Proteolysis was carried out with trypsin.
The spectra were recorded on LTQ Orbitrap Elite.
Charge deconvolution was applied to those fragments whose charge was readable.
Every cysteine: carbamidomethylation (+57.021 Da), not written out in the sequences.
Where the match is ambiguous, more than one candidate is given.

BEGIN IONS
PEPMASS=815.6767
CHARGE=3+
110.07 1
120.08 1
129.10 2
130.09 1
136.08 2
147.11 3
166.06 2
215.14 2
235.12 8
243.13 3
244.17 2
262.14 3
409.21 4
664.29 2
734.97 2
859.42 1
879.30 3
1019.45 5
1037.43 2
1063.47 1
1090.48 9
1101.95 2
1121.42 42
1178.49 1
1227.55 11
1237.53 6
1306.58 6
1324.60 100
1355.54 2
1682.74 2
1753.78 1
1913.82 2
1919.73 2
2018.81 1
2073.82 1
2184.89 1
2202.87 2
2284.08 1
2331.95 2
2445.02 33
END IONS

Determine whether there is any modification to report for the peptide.
None to report.

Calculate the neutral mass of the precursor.
It comes to 2444.008 Da, via (m/z − 1.00728) × 3.

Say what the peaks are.
| m/z | ion |
|---|---|
| 147.11 | y1 +K |
| 262.14 | y2 +D |
| 409.21 | y3 +F |
| 859.42 | y7 |
| 1019.45 | y8 +C |
| 1090.48 | y9 +A |
| 1227.55 | y10 +H |
| 1324.60 | y11 +P |
| 1682.74 | y14 +KDD |
| 1753.78 | y15 +A |
| 1913.82 | y16 +C |
| 1037.43 | y17(2+) +C |
| 1101.95 | y18(2+) +E |
| 734.97 | y18(3+) |
| 243.13 | b2 +LE |
| 1121.42 | b9 |
| 1355.54 | b11 +PH |
| 129.10 | y1-H2O |
| 130.09 | y1-NH3 |
| 1306.58 | y11-H2O |
| 2184.89 | y18-H2O |
| 1919.73 | b16-H2O |
| 2018.81 | b17-H2O |
| 215.14 | a2 |
| 2445.02 | precursor |
| 235.12 | internal-PH |
| 110.07 | imm H |
| 120.08 | imm F |
| 136.08 | imm Y |

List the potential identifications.
LEECCAKDDPHACYSTVFDK [99%]